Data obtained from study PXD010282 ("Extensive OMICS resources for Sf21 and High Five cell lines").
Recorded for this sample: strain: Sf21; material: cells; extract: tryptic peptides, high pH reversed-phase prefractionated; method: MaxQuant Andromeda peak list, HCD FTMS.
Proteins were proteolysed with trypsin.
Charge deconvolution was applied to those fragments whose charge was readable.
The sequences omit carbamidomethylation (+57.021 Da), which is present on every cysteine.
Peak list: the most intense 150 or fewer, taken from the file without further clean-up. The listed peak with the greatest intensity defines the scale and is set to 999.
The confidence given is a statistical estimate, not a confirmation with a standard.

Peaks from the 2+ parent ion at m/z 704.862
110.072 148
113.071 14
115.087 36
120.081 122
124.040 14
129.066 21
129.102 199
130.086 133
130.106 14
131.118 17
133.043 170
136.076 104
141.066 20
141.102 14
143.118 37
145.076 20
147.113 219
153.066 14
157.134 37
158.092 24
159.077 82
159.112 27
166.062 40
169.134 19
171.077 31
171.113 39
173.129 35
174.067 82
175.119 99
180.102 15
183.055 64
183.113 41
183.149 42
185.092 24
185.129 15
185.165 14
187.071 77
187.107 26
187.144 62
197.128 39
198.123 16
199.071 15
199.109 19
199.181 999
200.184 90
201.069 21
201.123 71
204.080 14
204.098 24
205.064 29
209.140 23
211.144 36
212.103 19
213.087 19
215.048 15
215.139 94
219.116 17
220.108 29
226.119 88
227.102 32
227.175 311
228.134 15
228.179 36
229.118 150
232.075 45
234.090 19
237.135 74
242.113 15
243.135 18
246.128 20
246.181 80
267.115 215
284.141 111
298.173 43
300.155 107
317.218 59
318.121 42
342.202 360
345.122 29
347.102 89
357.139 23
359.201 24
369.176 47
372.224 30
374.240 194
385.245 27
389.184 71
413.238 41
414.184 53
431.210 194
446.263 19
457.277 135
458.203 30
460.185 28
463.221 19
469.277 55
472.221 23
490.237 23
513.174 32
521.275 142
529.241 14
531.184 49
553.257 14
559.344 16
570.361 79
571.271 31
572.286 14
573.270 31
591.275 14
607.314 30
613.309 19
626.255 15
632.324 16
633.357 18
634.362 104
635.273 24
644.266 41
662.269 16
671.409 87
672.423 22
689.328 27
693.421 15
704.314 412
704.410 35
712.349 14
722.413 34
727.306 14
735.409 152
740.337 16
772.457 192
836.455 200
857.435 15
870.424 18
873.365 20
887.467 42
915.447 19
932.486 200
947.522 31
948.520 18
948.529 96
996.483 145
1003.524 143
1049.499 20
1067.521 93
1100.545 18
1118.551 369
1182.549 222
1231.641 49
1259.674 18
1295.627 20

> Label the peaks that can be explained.
129.102 -> y1-H2O+; 130.086 -> y1-NH3+; 130.106 -> y1-H2O+ isotope; 133.043 -> immonium C(cam); 147.113 -> y1+; 199.181 -> a2+; 200.184 -> a2+ isotope; 227.175 -> b2+; 228.134 -> internal GAV; 228.179 -> b2+ isotope; 246.181 -> y2+; 300.155 -> internal LDA; 317.218 -> y3+; 342.202 -> b3+; 347.102 -> internal DAC; 359.201 -> y7-H2O++; 374.240 -> y4+; 385.245 -> a4+; 389.184 -> internal LM(+15.99)GA; 413.238 -> b4+; 457.277 -> y5-CH4SO+; 460.185 -> internal LDAC; 463.221 -> internal TTLM(+15.99); 490.237 -> y9-NH3++; 521.275 -> y5+; 570.361 -> y6-CH4SO+; 573.270 -> b5+; 634.362 -> y6+; 671.409 -> y7-CH4SO+; 735.409 -> y7+; 772.457 -> y8-CH4SO+; 836.455 -> y8+; 932.486 -> y9-CH4SO+; 996.483 -> y9+; 1003.524 -> y10-CH4SO+; 1067.521 -> y10+; 1118.551 -> y11-CH4SO+; 1182.549 -> y11+; 1231.641 -> y12-CH4SO+; 1295.627 -> y12+

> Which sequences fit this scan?
* ILDACTTLM(+15.99)GAVK: 99%